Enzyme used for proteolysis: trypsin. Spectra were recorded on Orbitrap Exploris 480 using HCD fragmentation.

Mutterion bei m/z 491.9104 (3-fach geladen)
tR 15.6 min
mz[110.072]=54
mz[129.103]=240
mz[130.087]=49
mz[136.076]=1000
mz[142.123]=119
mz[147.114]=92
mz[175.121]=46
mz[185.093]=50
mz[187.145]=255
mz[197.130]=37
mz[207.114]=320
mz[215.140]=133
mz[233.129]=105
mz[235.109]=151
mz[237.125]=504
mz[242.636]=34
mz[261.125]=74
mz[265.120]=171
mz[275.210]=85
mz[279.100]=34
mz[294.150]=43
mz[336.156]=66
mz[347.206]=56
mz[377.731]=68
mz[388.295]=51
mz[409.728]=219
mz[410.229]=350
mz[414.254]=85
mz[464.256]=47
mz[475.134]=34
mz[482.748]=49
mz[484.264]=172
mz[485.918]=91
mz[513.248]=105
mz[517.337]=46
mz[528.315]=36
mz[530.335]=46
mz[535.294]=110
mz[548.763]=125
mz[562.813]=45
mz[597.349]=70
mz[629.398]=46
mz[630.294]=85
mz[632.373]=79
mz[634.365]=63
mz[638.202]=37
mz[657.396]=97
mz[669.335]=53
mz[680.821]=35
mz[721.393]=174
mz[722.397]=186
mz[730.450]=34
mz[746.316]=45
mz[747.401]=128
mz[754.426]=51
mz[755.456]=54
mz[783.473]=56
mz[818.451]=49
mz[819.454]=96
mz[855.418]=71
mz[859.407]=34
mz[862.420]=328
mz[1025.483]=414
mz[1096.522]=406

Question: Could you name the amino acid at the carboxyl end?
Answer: Lysine (K)

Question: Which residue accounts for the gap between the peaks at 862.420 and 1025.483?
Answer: The spacing comes out at 163.063. That corresponds to tyrosine (Y), residue mass 163.063.

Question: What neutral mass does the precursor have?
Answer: That works out to 1472.709 Da: (m/z − 1.00728) × 3.

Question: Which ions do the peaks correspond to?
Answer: 147.114 -> y1, 275.210 -> y2, 388.295 -> y3, 517.337 -> y4, 862.420 -> y7, 1025.483 -> y8, 513.248 -> y8(2+), 1096.522 -> y9, 548.763 -> y9(2+), 630.294 -> y10(2+), 680.821 -> y11(2+), 215.140 -> b2, 129.103 -> y1-H2O, 130.087 -> y1-NH3, 197.130 -> b2-H2O, 187.145 -> a2, 207.114 -> internal YA-CO, 235.109 -> internal YA, 237.125 -> internal TY-CO, 265.120 -> internal TY, 279.100 -> internal YD, 336.156 -> internal TYA, 475.134 -> internal DDDE, 136.076 -> Imm-Y

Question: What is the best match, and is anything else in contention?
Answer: ITYAYDDDELKK, probability 0.99
Likely interfering peptide: YPSVAGIM(+15.99)K, 2+, precursor 491.26. Ions: 261.125 -> b2, 294.150 -> y2, 464.256 -> y4, 535.294 -> y5, 634.365 -> y6, 721.393 -> y7, 818.451 -> y8